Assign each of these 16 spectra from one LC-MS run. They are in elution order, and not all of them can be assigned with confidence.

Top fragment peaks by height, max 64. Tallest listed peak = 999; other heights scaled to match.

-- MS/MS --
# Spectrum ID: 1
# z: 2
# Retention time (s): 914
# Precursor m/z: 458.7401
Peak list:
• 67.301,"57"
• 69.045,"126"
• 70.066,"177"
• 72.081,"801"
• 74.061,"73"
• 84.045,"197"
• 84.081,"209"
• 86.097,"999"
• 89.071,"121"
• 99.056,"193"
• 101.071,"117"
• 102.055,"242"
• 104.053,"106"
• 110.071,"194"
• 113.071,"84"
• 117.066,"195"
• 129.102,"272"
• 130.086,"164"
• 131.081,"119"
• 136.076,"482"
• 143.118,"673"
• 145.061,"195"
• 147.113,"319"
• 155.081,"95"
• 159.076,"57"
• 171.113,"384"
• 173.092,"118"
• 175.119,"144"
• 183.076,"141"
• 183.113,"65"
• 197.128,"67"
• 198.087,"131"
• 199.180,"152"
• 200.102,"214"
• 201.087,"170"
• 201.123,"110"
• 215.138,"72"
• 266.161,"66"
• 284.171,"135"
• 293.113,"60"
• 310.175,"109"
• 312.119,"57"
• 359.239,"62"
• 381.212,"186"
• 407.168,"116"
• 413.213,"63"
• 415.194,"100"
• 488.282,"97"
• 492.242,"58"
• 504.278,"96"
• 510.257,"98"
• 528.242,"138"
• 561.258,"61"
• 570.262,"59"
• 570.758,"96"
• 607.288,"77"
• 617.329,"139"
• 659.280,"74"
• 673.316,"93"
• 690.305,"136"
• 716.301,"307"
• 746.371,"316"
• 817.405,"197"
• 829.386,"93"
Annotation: immonium V at 72.081; immonium E-H2O at 84.045; immonium L/I at 86.097; immonium E at 102.055; a2 at 143.118; b2 at 171.113; y1 at 175.119; y3 at 359.239; y4 at 488.282; y5 at 617.329; y6 at 746.371; y7 at 817.405
First choice: VAEEEALR (confidence 90%)
Formula: C38H65N11O15
Theoretical neutral mass: 915.4662 Da
Share of listed intensity explained: 38%
Cleavages seen: 6 of 7

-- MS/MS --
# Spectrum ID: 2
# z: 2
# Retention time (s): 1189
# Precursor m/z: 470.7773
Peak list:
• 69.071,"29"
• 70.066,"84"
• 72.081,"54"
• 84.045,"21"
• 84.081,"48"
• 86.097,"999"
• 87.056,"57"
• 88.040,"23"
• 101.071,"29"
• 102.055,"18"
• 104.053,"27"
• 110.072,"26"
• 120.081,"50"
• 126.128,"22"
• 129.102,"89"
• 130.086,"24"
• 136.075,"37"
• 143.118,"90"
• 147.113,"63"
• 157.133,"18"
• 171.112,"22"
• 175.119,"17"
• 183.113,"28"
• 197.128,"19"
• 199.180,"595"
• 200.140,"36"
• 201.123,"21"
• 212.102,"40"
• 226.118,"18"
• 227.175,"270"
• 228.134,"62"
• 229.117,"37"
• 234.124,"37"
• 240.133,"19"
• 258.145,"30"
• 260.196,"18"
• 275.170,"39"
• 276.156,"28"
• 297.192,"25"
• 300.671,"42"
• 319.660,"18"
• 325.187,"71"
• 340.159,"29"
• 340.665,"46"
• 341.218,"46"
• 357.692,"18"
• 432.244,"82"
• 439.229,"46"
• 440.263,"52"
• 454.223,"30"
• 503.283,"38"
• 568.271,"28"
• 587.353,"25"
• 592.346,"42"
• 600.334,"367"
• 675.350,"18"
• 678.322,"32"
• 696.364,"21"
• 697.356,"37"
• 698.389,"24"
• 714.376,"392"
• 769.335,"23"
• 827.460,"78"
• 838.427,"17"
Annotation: immonium P at 70.066; immonium V at 72.081; immonium K-NH3 at 84.081; immonium L/I at 86.097; immonium N at 87.056; immonium D at 88.040; y1-H2O at 129.102; y1-NH3 at 130.086; internal-AV-CO at 143.118; y1 at 147.113; internal-AV at 171.112; a2 at 199.180; internal-LN-CO at 200.140; internal-NP at 212.102; b2 at 227.175; internal-LN at 228.134; internal-PAA at 240.133; y6++ at 300.671; internal-LNP at 325.187; b3 at 341.218; y7++ at 357.692; y4 at 432.244; y5 at 503.283; y6 at 600.334; y7-H2O at 696.364; y7-NH3 at 697.356; y7 at 714.376; y8 at 827.460
First choice: ILNPAAVDK (confidence 90%)
Formula: C42H73N11O13
Theoretical neutral mass: 939.5389 Da
Share of listed intensity explained: 79%
Cleavages seen: 6 of 8

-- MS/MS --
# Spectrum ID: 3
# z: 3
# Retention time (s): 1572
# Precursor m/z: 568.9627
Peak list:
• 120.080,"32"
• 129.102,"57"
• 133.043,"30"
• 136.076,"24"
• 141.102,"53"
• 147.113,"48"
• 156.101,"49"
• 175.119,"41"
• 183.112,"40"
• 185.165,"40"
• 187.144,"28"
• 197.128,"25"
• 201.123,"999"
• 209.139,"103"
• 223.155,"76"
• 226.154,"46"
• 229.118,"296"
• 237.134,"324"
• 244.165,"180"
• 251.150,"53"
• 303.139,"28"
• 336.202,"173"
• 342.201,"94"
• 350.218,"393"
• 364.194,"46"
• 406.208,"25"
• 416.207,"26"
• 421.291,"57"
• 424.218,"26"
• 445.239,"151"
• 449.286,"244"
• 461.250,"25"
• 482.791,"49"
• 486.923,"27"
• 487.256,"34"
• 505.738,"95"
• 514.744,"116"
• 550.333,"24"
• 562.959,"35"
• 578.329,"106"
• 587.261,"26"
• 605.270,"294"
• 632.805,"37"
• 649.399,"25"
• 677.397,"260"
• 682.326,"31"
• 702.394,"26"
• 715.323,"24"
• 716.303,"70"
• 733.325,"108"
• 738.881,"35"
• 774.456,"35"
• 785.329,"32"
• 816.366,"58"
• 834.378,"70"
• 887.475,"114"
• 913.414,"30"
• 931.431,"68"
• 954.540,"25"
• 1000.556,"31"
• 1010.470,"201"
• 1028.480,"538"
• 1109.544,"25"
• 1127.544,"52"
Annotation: none
First choice: none found

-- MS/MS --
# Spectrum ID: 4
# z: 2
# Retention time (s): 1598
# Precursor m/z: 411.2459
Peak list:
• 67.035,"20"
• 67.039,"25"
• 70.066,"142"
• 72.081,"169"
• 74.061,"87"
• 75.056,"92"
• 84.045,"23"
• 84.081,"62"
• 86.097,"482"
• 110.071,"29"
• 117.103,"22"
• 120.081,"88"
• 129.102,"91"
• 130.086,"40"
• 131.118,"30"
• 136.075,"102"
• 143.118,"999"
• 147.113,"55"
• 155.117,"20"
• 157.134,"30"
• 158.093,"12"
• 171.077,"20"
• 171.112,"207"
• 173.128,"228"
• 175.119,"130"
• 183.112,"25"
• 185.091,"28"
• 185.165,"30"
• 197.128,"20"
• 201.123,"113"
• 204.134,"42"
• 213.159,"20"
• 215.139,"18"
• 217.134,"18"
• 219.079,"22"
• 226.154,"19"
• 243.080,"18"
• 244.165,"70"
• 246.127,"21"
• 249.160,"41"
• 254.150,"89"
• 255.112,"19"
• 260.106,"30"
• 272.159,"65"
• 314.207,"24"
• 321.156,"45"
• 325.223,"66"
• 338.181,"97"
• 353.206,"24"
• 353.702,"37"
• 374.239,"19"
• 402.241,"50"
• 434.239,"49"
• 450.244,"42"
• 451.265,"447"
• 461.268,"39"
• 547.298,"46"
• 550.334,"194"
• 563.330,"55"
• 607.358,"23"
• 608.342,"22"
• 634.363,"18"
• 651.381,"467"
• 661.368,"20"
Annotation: none
First choice: unidentified

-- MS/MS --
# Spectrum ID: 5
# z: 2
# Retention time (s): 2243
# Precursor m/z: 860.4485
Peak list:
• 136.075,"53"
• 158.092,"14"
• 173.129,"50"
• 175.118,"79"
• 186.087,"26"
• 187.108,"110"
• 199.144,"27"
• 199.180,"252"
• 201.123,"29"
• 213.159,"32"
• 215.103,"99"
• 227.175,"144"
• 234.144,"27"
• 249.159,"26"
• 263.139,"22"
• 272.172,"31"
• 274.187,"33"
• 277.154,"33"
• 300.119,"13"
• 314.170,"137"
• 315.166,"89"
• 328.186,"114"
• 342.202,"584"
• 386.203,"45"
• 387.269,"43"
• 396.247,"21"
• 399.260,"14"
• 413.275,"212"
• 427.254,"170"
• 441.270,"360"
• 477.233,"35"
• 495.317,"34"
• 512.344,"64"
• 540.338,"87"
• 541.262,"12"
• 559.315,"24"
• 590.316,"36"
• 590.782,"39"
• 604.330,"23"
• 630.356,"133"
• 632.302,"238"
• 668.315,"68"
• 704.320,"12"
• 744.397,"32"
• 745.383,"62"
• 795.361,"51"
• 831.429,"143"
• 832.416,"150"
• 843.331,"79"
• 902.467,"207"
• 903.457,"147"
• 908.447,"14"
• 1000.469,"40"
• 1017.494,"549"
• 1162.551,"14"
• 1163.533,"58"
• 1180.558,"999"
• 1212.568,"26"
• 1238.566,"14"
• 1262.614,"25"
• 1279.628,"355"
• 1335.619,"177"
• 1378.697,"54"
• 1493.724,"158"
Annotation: none
First choice: unassigned

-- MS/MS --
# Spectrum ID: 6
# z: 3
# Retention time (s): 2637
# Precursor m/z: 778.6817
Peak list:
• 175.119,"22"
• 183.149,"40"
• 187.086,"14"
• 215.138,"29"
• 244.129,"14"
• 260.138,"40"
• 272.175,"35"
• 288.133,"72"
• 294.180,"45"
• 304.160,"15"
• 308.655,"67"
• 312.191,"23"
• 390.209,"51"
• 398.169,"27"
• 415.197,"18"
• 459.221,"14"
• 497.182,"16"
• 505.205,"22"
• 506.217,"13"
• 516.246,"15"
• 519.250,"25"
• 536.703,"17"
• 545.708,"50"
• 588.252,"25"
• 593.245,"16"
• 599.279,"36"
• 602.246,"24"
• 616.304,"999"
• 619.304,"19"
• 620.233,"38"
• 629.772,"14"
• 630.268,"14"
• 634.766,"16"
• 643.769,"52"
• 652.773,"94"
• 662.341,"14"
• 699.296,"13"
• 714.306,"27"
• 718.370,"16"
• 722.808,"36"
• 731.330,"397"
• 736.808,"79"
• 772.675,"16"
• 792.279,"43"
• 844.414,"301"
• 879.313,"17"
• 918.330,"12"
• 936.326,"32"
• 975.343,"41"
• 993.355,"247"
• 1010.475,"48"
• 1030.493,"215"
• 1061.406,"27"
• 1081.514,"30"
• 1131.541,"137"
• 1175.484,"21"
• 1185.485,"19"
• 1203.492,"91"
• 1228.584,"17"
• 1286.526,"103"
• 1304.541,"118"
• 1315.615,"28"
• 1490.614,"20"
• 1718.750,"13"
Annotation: none
First choice: unknown

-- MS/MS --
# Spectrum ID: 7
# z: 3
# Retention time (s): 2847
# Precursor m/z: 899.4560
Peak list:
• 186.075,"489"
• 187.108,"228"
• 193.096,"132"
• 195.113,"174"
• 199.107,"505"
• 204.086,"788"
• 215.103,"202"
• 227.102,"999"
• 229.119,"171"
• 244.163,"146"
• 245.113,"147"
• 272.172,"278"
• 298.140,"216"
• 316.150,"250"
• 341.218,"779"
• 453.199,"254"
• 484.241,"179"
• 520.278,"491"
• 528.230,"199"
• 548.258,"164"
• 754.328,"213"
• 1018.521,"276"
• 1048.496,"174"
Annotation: none
First choice: not identified

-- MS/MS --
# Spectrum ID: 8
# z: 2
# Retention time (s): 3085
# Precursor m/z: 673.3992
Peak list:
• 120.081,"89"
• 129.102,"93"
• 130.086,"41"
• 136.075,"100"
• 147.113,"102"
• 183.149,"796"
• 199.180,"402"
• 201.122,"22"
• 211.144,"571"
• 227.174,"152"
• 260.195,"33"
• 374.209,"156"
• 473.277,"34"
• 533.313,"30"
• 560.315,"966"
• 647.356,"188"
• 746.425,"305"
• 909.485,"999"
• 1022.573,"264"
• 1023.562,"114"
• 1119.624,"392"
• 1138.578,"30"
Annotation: none
First choice: not identified

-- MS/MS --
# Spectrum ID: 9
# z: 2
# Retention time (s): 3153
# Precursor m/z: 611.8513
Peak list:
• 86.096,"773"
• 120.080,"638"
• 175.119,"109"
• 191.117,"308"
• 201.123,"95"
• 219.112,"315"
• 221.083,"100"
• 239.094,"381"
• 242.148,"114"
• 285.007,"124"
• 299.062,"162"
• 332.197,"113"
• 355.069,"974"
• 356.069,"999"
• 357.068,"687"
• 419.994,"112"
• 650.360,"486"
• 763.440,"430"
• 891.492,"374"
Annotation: immonium L/I at 86.096; immonium F at 120.080; y1 at 175.119; a2 at 191.117; b2 at 219.112; internal-LQ at 242.148; b3 at 332.197; y5 at 650.360; y6 at 763.440; y7 at 891.492
First choice: FALQIFNLTR (confidence 90%)
Formula: C58H91N15O14
Theoretical neutral mass: 1221.6870 Da
Share of listed intensity explained: 50%
Cleavages seen: 5 of 9

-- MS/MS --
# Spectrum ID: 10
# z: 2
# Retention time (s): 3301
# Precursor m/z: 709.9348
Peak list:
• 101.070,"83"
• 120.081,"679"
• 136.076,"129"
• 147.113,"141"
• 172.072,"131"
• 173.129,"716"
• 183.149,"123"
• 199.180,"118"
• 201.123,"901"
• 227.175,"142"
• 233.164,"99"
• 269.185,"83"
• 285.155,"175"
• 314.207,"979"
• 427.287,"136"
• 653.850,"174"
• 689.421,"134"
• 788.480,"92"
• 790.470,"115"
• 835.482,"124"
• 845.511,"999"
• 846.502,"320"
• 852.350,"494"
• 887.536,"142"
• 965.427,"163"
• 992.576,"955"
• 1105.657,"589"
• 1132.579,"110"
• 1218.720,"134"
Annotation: none
First choice: unidentified

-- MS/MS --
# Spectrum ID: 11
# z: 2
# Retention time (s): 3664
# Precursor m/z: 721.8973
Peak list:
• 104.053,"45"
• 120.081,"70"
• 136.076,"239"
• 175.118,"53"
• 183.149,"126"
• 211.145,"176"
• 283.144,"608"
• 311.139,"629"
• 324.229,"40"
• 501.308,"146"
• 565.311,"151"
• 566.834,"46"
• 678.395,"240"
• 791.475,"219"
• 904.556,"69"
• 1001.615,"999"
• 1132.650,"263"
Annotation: none
First choice: unknown

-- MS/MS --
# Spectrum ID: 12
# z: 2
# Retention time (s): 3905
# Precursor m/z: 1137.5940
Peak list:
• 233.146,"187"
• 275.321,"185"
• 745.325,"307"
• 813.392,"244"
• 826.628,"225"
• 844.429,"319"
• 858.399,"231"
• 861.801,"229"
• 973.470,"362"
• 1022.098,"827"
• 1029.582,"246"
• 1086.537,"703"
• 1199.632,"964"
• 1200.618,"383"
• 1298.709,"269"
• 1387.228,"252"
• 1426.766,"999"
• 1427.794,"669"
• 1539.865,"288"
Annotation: y7 at 844.429; y8 at 973.470; y10 at 1199.632; y11 at 1298.709; y12 at 1426.766; y13 at 1539.865
First choice: FDVNTSAIQVLIENVNNLDR (confidence 90%)
Formula: C98H160N28O34
Theoretical neutral mass: 2273.1652 Da
Share of listed intensity explained: 41%
Cleavages seen: 6 of 19

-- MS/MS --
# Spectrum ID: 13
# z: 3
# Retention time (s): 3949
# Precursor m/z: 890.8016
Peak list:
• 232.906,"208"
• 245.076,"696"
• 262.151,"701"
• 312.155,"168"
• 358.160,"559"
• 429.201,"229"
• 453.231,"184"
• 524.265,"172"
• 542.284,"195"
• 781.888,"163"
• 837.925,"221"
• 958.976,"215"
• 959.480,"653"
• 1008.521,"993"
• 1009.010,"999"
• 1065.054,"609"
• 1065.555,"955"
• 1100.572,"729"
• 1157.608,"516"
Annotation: b2 at 245.076; y2 at 262.151; b3 at 358.160; b4-H2O at 453.231; b5-H2O at 524.265; b5 at 542.284; y14++ at 837.925; y16++ at 958.976; y17++ at 1008.521; y18++ at 1065.054; y18++ isotope at 1065.555; y19++ at 1100.572
First choice: EDILAIVNQLNELTKDELEIDSR (confidence 90%)
Formula: C114H192N30O43
Theoretical neutral mass: 2669.3760 Da
Share of listed intensity explained: 68%
Cleavages seen: 8 of 22

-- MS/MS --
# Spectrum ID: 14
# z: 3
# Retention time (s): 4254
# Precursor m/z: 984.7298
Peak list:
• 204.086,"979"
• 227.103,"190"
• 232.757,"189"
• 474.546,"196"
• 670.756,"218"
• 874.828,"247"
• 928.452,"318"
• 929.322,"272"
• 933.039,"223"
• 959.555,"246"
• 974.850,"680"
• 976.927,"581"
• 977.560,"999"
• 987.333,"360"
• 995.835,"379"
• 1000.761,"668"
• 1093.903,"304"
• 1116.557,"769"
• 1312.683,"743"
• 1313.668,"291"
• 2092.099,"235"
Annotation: none
First choice: no peptide assigned

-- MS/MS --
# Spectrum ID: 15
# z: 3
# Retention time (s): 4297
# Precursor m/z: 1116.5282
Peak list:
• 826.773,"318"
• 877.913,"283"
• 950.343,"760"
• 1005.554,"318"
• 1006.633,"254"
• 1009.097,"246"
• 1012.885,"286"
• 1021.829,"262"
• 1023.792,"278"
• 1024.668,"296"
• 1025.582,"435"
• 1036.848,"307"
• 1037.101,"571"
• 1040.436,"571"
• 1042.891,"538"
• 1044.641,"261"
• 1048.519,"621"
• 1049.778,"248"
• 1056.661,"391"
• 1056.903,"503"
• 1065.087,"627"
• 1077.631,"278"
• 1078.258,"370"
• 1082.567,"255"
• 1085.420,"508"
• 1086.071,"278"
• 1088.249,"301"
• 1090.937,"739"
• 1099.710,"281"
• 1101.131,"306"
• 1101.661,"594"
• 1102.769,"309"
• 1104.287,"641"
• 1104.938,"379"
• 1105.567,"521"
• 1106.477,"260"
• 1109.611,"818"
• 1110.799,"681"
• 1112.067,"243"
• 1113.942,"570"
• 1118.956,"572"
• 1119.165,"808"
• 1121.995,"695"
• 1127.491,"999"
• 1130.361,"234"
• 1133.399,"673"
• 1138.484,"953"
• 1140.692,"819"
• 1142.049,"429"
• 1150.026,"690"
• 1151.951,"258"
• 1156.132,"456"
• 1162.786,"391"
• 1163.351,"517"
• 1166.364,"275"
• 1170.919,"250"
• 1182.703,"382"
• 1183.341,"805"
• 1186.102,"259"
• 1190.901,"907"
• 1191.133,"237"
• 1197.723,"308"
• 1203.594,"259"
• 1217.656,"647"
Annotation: none
First choice: no reliable match

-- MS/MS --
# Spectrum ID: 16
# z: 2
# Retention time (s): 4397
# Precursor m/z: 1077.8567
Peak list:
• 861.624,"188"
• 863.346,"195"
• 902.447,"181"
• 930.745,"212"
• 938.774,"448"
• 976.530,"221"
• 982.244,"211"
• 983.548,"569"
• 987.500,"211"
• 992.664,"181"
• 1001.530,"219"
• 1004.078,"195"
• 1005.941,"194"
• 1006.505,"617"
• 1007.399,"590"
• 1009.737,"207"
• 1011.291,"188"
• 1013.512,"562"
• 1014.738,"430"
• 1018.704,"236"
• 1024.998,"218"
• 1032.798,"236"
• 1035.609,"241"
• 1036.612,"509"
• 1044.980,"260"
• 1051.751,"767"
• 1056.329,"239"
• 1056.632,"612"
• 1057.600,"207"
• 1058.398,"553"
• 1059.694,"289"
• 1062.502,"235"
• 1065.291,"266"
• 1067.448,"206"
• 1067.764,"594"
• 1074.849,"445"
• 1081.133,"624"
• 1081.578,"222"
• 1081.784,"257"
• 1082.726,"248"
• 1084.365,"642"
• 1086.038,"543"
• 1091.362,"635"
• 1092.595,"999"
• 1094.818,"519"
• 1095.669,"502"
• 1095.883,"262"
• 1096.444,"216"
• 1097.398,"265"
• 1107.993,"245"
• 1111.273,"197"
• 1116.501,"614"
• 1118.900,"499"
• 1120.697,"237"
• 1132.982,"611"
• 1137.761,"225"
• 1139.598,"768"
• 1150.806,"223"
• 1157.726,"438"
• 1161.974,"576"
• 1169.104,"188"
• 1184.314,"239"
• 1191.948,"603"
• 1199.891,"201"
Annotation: none
First choice: unknown

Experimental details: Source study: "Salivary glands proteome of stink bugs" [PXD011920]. Comparative proteomics of salivary glands from two phytophagous stink bugs, the invasive brown marmorated stink bug and the native southern green stink bug, to characterise salivary proteins potentially involved in plant-insect interactions. Salivary glands were dissected from mature females of each species and analysed by LC-MS/MS. Salivary glands of four mature females per species dissected, sonicated in extraction buffer, centrifuged; reduced, alkylated, 2D Clean-Up Kit, in-solution trypsin digestion; nanoLC-ESI Q Exactive Plus, positive mode. The protease here was trypsin. Instrument = Q Exactive Plus.